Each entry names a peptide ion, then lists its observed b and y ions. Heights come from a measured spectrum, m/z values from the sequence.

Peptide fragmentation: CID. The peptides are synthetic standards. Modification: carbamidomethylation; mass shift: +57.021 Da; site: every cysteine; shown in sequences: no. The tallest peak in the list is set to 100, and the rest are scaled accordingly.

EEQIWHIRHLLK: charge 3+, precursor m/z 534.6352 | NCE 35
#1 ion 147.113: 1 (y1)
#2 ion 187.144: 1 (y3^2+)
#3 ion 259.092: 2 (b2)
#4 ion 260.197: 1 (y2)
#5 ion 333.724: 3 (y5^2+)
#6 ion 373.281: 1 (y3)
#7 ion 387.151: 1 (b3)
#8 ion 390.266: 5 (y6^2+)
#9 ion 412.190: 1 (b6^2+)
#10 ion 458.796: 29 (y7^2+)
#11 ion 468.732: 1 (b7^2+)
#12 ion 500.235: 1 (b4)
#13 ion 510.340: 1 (y4)
#14 ion 546.783: 1 (b8^2+)
#15 ion 551.835: 100 (y8^2+)
#16 ion 608.377: 36 (y9^2+)
#17 ion 615.312: 1 (b9^2+)
#18 ion 666.441: 1 (y5)
#19 ion 671.854: 2 (b10^2+)
#20 ion 672.407: 36 (y10^2+)
#21 ion 686.314: 1 (b5)
#22 ion 728.396: 23 (b11^2+)
#23 ion 779.525: 1 (y6)
#24 ion 823.373: 1 (b6)
#25 ion 916.584: 1 (y7)
#26 ion 936.457: 1 (b7)
#27 ion 1092.558: 1 (b8)

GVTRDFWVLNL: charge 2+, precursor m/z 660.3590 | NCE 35
#1 ion 246.145: 30 (y2)
#2 ion 258.145: 1 (b3)
#3 ion 359.229: 34 (y3)
#4 ion 414.246: 3 (b4)
#5 ion 431.714: 2 (b7^2+)
#6 ion 458.297: 18 (y4)
#7 ion 481.248: 20 (b8^2+)
#8 ion 529.273: 18 (b5)
#9 ion 537.790: 44 (b9^2+)
#10 ion 582.314: 3 (y9^2+)
#11 ion 594.812: 49 (b10^2+)
#12 ion 631.848: 11 (y10^2+)
#13 ion 644.377: 14 (y5)
#14 ion 676.341: 21 (b6)
#15 ion 791.445: 2 (y6)
#16 ion 862.421: 48 (b7)
#17 ion 906.472: 1 (y7)
#18 ion 961.489: 100 (b8)
#19 ion 1062.573: 1 (y8)
#20 ion 1074.573: 74 (b9)
#21 ion 1163.621: 1 (y9)
#22 ion 1188.616: 2 (b10)

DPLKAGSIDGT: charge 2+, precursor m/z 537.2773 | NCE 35
#1 ion 177.087: 7 (y2)
#2 ion 213.087: 11 (b2)
#3 ion 263.155: 2 (b5^2+)
#4 ion 292.114: 10 (y3)
#5 ion 326.171: 57 (b3)
#6 ion 335.182: 2 (b7^2+)
#7 ion 391.724: 6 (b8^2+)
#8 ion 405.198: 17 (y4)
#9 ion 431.237: 23 (y9^2+)
#10 ion 449.237: 45 (b9^2+)
#11 ion 454.266: 57 (b4)
#12 ion 477.748: 100 (b10^2+)
#13 ion 479.764: 27 (y10^2+)
#14 ion 492.230: 42 (y5)
#15 ion 525.303: 86 (b5)
#16 ion 549.251: 14 (y6)
#17 ion 582.325: 34 (b6)
#18 ion 620.289: 83 (y7)
#19 ion 669.357: 30 (b7)
#20 ion 748.384: 76 (y8)
#21 ion 782.441: 63 (b8)
#22 ion 861.468: 24 (y9)
#23 ion 897.468: 48 (b9)
#24 ion 954.489: 24 (b10)
#25 ion 958.520: 1 (y10)

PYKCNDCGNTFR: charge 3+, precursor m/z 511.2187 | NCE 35
#1 ion 175.119: 4 (y1)
#2 ion 195.113: 1 (b3^2+)
#3 ion 212.121: 1 (y3^2+)
#4 ion 261.123: 9 (b2)
#5 ion 269.143: 1 (y4^2+)
#6 ion 275.128: 1 (b4^2+)
#7 ion 297.653: 1 (y5^2+)
#8 ion 322.187: 10 (y2)
#9 ion 332.150: 4 (b5^2+)
#10 ion 377.669: 9 (y6^2+)
#11 ion 389.663: 64 (b6^2+)
#12 ion 423.235: 22 (y3)
#13 ion 435.182: 4 (y7^2+)
#14 ion 469.678: 13 (b7^2+)
#15 ion 492.204: 10 (y8^2+)
#16 ion 498.189: 2 (b8^2+)
#17 ion 537.278: 19 (y4)
#18 ion 549.249: 2 (b4)
#19 ion 555.211: 6 (b9^2+)
#20 ion 572.219: 8 (y9^2+)
#21 ion 594.299: 66 (y5)
#22 ion 605.734: 2 (b10^2+)
#23 ion 636.266: 100 (y10^2+)
#24 ion 663.292: 5 (b5)
#25 ion 679.269: 4 (b11^2+)
#26 ion 717.798: 83 (y11^2+)
#27 ion 754.330: 57 (y6)
#28 ion 778.319: 9 (b6)
#29 ion 869.357: 5 (y7)
#30 ion 938.349: 1 (b7)
#31 ion 983.400: 3 (y8)
#32 ion 995.371: 1 (b8)
#33 ion 1109.414: 1 (b9)
#34 ion 1143.431: 6 (y9)
#35 ion 1271.526: 1 (y10)

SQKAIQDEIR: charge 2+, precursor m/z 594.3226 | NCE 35
#1 ion 175.119: 3 (y1)
#2 ion 216.098: 15 (b2)
#3 ion 288.203: 29 (y2)
#4 ion 344.193: 9 (b3)
#5 ion 386.203: 1 (b7^2+)
#6 ion 387.211: 1 (y6^2+)
#7 ion 415.230: 24 (b4)
#8 ion 417.246: 21 (y3)
#9 ion 486.777: 99 (y8^2+)
#10 ion 507.267: 1 (b9^2+)
#11 ion 528.314: 20 (b5)
#12 ion 532.273: 14 (y4)
#13 ion 550.807: 3 (y9^2+)
#14 ion 656.373: 5 (b6)
#15 ion 660.331: 39 (y5)
#16 ion 771.400: 14 (b7)
#17 ion 773.415: 63 (y6)
#18 ion 844.452: 100 (y7)
#19 ion 900.442: 20 (b8)
#20 ion 972.547: 35 (y8)
#21 ion 1013.526: 7 (b9)
#22 ion 1100.606: 1 (y9)

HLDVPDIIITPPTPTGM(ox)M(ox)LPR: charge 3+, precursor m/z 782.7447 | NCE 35
#1 ion 233.126: 1 (b4^2+)
#2 ion 251.150: 2 (b2)
#3 ion 266.649: 1 (y4^2+)
#4 ion 272.172: 5 (y2)
#5 ion 339.166: 1 (b6^2+)
#6 ion 340.167: 2 (y5^2+)
#7 ion 366.177: 1 (b3)
#8 ion 385.256: 3 (y3)
#9 ion 395.708: 1 (b7^2+)
#10 ion 419.202: 1 (y7^2+)
#11 ion 452.250: 11 (b8^2+)
#12 ion 467.728: 3 (y8^2+)
#13 ion 508.792: 19 (b9^2+)
#14 ion 518.252: 3 (y9^2+)
#15 ion 532.291: 3 (y4)
#16 ion 559.316: 35 (b10^2+)
#17 ion 562.298: 2 (b5)
#18 ion 607.843: 6 (b11^2+)
#19 ion 615.305: 100 (y11^2+)
#20 ion 656.369: 2 (b12^2+)
#21 ion 665.828: 30 (y12^2+)
#22 ion 677.325: 5 (b6)
#23 ion 679.327: 2 (y5)
#24 ion 706.893: 8 (b13^2+)
#25 ion 722.370: 11 (y13^2+)
#26 ion 736.348: 7 (y6)
#27 ion 755.419: 11 (b14^2+)
#28 ion 790.409: 5 (b7)
#29 ion 805.943: 3 (b15^2+)
#30 ion 834.454: 3 (b16^2+)
#31 ion 835.454: 4 (y15^2+)
#32 ion 837.396: 3 (y7)
#33 ion 892.968: 2 (y16^2+)
#34 ion 903.493: 16 (b8)
#35 ion 907.971: 1 (b17^2+)
#36 ion 934.448: 6 (y8)
#37 ion 941.494: 3 (y17^2+)
#38 ion 981.489: 3 (b18^2+)
#39 ion 1016.578: 76 (b9)
#40 ion 1035.496: 3 (y9)
#41 ion 1038.031: 6 (b19^2+)
#42 ion 1048.542: 1 (y19^2+)
#43 ion 1086.558: 2 (b20^2+)
#44 ion 1117.625: 50 (b10)
#45 ion 1132.549: 6 (y10)
#46 ion 1214.678: 1 (b11)
#47 ion 1229.602: 27 (y11)
#48 ion 1330.649: 3 (y12)
#49 ion 1412.778: 1 (b13)

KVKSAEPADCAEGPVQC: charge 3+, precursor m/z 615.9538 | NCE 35
#1 ion 179.048: 6 (y1)
#2 ion 222.152: 1 (b4^2+)
#3 ion 228.171: 1 (b2)
#4 ion 307.107: 7 (y2)
#5 ion 322.192: 4 (b6^2+)
#6 ion 356.266: 1 (b3)
#7 ion 370.719: 1 (b7^2+)
#8 ion 406.175: 2 (y3)
#9 ion 406.237: 2 (b8^2+)
#10 ion 443.298: 1 (b4)
#11 ion 463.751: 4 (b9^2+)
#12 ion 503.228: 1 (y4)
#13 ion 514.335: 4 (b5)
#14 ion 543.766: 2 (b10^2+)
#15 ion 560.250: 4 (y5)
#16 ion 579.285: 3 (b11^2+)
#17 ion 643.377: 8 (b6)
#18 ion 643.806: 8 (b12^2+)
#19 ion 672.317: 7 (b13^2+)
#20 ion 689.292: 2 (y6)
#21 ion 720.843: 2 (b14^2+)
#22 ion 740.430: 1 (b7)
#23 ion 760.329: 1 (y7)
#24 ion 770.377: 85 (b15^2+)
#25 ion 809.845: 1 (y15^2+)
#26 ion 811.467: 1 (b8)
#27 ion 834.406: 100 (b16^2+)
#28 ion 859.380: 1 (y16^2+)
#29 ion 920.360: 1 (y8)
#30 ion 926.494: 1 (b9)
#31 ion 1035.387: 1 (y9)
#32 ion 1086.525: 1 (b10)
#33 ion 1106.424: 1 (y10)
#34 ion 1157.562: 1 (b11)
#35 ion 1203.477: 2 (y11)
#36 ion 1286.604: 1 (b12)
#37 ion 1332.520: 1 (y12)
#38 ion 1343.626: 1 (b13)
#39 ion 1440.679: 1 (b14)

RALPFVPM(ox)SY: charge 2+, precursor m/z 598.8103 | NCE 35
#1 ion 182.081: 1 (y1)
#2 ion 228.146: 1 (b2)
#3 ion 269.113: 4 (y2)
#4 ion 293.179: 1 (b5^2+)
#5 ion 341.230: 11 (b3)
#6 ion 342.713: 1 (b6^2+)
#7 ion 391.240: 1 (b7^2+)
#8 ion 416.149: 1 (y3)
#9 ion 438.282: 1 (b4)
#10 ion 464.757: 1 (b8^2+)
#11 ion 513.201: 100 (y4)
#12 ion 585.351: 6 (b5)
#13 ion 612.270: 6 (y5)
#14 ion 684.419: 49 (b6)
#15 ion 759.338: 1 (y6)
#16 ion 781.472: 1 (b7)
#17 ion 856.391: 13 (y7)
#18 ion 928.507: 9 (b8)
#19 ion 969.475: 1 (y8)
#20 ion 1015.539: 2 (b9)
#21 ion 1040.512: 1 (y9)

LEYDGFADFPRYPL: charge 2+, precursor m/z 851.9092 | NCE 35
#1 ion 243.134: 1 (b2)
#2 ion 392.218: 5 (y3)
#3 ion 406.197: 2 (b3)
#4 ion 489.756: 1 (y8^2+)
#5 ion 521.224: 6 (b4)
#6 ion 548.319: 6 (y4)
#7 ion 563.290: 1 (y9^2+)
#8 ion 578.246: 1 (b5)
#9 ion 591.801: 1 (y10^2+)
#10 ion 645.372: 100 (y5)
#11 ion 649.314: 1 (y11^2+)
#12 ion 656.304: 2 (b11^2+)
#13 ion 725.314: 10 (b6)
#14 ion 730.846: 29 (y12^2+)
#15 ion 737.836: 8 (b12^2+)
#16 ion 786.362: 8 (b13^2+)
#17 ion 792.440: 44 (y6)
#18 ion 795.367: 3 (y13^2+)
#19 ion 796.351: 9 (b7)
#20 ion 907.467: 27 (y7)
#21 ion 911.378: 24 (b8)
#22 ion 978.504: 39 (y8)
#23 ion 1058.447: 38 (b9)
#24 ion 1125.573: 7 (y9)
#25 ion 1155.499: 2 (b10)
#26 ion 1182.594: 15 (y10)
#27 ion 1297.621: 8 (y11)
#28 ion 1311.600: 10 (b11)
#29 ion 1460.684: 5 (y12)
#30 ion 1474.664: 23 (b12)
#31 ion 1589.727: 1 (y13)

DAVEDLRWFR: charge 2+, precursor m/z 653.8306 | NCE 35
#1 ion 187.071: 1 (b2)
#2 ion 286.140: 2 (b3)
#3 ion 322.187: 3 (y2)
#4 ion 389.230: 72 (y5^2+)
#5 ion 400.201: 1 (b7^2+)
#6 ion 415.182: 1 (b4)
#7 ion 446.743: 11 (y6^2+)
#8 ion 493.241: 1 (b8^2+)
#9 ion 508.267: 11 (y3)
#10 ion 511.264: 3 (y7^2+)
#11 ion 530.209: 1 (b5)
#12 ion 560.799: 4 (y8^2+)
#13 ion 596.317: 100 (y9^2+)
#14 ion 643.293: 1 (b6)
#15 ion 664.368: 1 (y4)
#16 ion 777.452: 3 (y5)
#17 ion 799.394: 4 (b7)
#18 ion 892.479: 1 (y6)
#19 ion 985.474: 2 (b8)
#20 ion 1021.521: 1 (y7)
#21 ion 1120.590: 1 (y8)
#22 ion 1132.542: 5 (b9)
#23 ion 1191.627: 1 (y9)

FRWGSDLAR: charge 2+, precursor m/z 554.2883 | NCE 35
#1 ion 175.119: 13 (y1)
#2 ion 246.156: 2 (y2)
#3 ion 274.142: 1 (b4^2+)
#4 ion 281.153: 1 (y5^2+)
#5 ion 304.177: 10 (b2)
#6 ion 359.240: 79 (y3)
#7 ion 375.172: 1 (b6^2+)
#8 ion 402.704: 1 (y7^2+)
#9 ion 431.714: 1 (b7^2+)
#10 ion 467.233: 1 (b8^2+)
#11 ion 474.267: 3 (y4)
#12 ion 480.754: 3 (y8^2+)
#13 ion 490.256: 2 (b3)
#14 ion 547.278: 1 (b4)
#15 ion 561.299: 2 (y5)
#16 ion 618.321: 13 (y6)
#17 ion 634.310: 2 (b5)
#18 ion 749.337: 100 (b6)
#19 ion 804.400: 49 (y7)
#20 ion 862.421: 9 (b7)
#21 ion 933.458: 21 (b8)
#22 ion 960.501: 6 (y8)